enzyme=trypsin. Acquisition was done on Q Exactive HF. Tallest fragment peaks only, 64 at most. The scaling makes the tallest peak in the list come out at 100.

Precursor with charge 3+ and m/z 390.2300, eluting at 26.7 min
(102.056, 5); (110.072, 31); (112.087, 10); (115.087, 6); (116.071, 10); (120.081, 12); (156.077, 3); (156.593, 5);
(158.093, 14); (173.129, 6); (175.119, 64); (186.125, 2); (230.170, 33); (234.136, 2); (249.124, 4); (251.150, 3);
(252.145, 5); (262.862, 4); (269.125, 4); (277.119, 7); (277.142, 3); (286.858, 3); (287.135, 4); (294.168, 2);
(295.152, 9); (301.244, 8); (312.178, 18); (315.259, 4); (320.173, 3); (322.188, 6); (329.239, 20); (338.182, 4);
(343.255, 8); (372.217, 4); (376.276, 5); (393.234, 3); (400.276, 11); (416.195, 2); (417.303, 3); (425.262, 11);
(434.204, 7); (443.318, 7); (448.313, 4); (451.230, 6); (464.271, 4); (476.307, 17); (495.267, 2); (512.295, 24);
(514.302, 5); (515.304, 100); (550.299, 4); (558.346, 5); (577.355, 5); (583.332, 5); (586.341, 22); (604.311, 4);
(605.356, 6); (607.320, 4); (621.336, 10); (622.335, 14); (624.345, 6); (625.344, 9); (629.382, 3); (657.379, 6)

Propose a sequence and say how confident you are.
(+229.16)-LGDAASLHR 90%

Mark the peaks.
110.072 is imm(H), 112.087 is imm(R-NH3), 156.593 is y2^2, 158.093 is y1-NH3, 175.119 is y1, 230.170 is tag ion, 251.150 is internal LH, 294.168 is y2-H2O, 295.152 is y2-NH3, 312.178 is y2, 315.259 is a1, 320.173 is internal SLH-H2O, 338.182 is internal SLH, 343.255 is b1, 400.276 is b2, 425.262 is y3, 495.267 is y4-NH3, 512.295 is y4, 515.304 is b3, 558.346 is a4, 583.332 is y5, 586.341 is b4, 629.382 is a5, 657.379 is b5